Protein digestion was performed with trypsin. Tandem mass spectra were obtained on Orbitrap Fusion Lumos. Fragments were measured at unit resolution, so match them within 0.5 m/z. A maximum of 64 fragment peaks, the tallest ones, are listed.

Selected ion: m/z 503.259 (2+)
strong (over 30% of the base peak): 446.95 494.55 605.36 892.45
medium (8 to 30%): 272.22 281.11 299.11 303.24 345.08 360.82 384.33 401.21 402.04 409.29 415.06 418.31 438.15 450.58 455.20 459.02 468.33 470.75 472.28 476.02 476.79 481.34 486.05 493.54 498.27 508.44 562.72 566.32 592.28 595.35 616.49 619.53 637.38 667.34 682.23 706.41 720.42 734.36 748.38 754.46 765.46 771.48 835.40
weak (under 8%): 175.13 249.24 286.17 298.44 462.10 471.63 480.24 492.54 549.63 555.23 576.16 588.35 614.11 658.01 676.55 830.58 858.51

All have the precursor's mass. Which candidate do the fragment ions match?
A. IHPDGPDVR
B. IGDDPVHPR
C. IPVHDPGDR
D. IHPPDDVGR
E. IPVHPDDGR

(B)
b and y ion matches: 6 for A, 16 for B, 4 for C, 5 for D and 5 for E.

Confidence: 99%
Assignments: y5 (605.36), y8 (892.45), prec-18(2+) (494.55), y8(2+) (446.95), y7 (835.40), y2 (272.22), y6 (720.42), y5(2+) (303.24), y3 (409.29), y6(2+) (360.82), b7 (734.36), b4 (401.21), y7(2+) (418.31), b5 (498.27), y4 (508.44), a7 (706.41), b3 (286.17), y1 (175.13), y5-17 (588.35), b5-18 (480.24)